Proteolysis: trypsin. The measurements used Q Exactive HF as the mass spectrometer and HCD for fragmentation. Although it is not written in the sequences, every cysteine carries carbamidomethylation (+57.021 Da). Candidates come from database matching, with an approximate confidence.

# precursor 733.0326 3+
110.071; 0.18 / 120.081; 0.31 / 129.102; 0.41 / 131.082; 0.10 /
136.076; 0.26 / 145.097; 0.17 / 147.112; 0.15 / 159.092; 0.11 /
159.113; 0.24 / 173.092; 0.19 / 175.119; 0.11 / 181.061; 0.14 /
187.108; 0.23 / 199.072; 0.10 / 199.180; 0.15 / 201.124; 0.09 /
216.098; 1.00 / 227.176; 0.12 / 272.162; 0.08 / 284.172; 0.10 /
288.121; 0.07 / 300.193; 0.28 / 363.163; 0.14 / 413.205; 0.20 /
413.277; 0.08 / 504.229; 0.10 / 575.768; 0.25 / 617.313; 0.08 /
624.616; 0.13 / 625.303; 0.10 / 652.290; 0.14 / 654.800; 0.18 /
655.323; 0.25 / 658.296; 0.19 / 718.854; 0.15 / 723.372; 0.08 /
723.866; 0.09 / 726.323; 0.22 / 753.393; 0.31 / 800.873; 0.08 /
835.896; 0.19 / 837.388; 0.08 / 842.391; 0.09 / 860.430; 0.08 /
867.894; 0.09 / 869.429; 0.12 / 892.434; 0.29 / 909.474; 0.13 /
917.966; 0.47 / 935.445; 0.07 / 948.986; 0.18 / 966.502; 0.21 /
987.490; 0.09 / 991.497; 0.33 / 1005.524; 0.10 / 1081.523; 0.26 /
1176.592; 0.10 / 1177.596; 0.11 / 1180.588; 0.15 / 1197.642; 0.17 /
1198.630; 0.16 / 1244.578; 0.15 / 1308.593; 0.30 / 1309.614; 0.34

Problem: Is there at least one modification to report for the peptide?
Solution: No modification to report.

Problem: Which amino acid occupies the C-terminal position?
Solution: It is lysine (K).

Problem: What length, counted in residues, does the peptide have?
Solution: Peptide length = 21 residues.

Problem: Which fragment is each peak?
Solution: [(147.112, "y1"), (284.172, "y2"), (753.393, "y7"), (909.474, "y9"), (966.502, "y10"), (1081.523, "y11"), (1180.588, "y12"), (1309.614, "y13"), (655.323, "y13^2+"), (869.429, "y17^2+"), (917.966, "y18^2+"), (991.497, "y19^2+"), (216.098, "b2"), (363.163, "b3"), (129.102, "y1-H2O"), (860.430, "y17-H2O^2+"), (199.072, "b2-NH3"), (413.205, "PSLD internal"), (110.071, "immonium H"), (120.081, "immonium F")]

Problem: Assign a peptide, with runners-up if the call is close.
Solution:
* SQFPSLDIEVDGGVGPDSIHK (prob. 99%)

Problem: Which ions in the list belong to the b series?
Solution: b2 and b3.

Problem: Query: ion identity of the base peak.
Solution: m/z 216.098: b2, the first 2 residues (SQ), charge 1+.

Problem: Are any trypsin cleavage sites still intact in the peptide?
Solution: None present.

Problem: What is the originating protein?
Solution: Ribulose-phosphate 3-epimerase (rpe, A0A2U9C9K4), residues 165 to 185; it is shared, with other genes numbering 1.